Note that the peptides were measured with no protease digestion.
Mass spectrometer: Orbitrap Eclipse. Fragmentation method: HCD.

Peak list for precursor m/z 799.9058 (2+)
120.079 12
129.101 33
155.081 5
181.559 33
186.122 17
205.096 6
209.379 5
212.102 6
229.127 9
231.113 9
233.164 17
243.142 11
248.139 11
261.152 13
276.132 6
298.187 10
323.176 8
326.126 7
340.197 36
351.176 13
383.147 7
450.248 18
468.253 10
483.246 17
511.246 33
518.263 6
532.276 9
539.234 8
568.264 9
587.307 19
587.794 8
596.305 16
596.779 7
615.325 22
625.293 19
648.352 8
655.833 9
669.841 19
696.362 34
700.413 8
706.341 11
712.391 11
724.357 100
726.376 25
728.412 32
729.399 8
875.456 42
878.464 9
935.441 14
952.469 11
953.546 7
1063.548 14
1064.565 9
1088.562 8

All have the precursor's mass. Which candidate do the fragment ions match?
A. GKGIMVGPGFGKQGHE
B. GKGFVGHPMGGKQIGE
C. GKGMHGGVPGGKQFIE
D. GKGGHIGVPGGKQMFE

Answer: C
b and y ions matched: 3 for A, 3 for B, 14 for C and 3 for D.

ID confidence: secure
Assigned peaks:
ion	m/z
b8+	724.36
y8+	875.46
internal-PGGK	340.20
a8+	696.36
b5+	511.25
b15++	726.38
internal-PGGKQF	615.33
b14++	669.84
b7+	625.29
b13-H2O++	587.31
b2+	186.12
a5+	483.25
b13++	596.31
b11+	935.44
b12+	1063.55
internal-HGGV	351.18
immonium F	120.08
internal-QF-CO	248.14
b3+	243.14
b8-H2O+	706.34
internal-PGGKQ	468.25
b12++	532.28
b6+	568.26
b13-NH3++	587.79
y11+	1088.56
internal-GMH	326.13
internal-GMHG	383.15
internal-QF	276.13
internal-PGG	212.10
y4-H2O+	518.26
internal-PG	155.08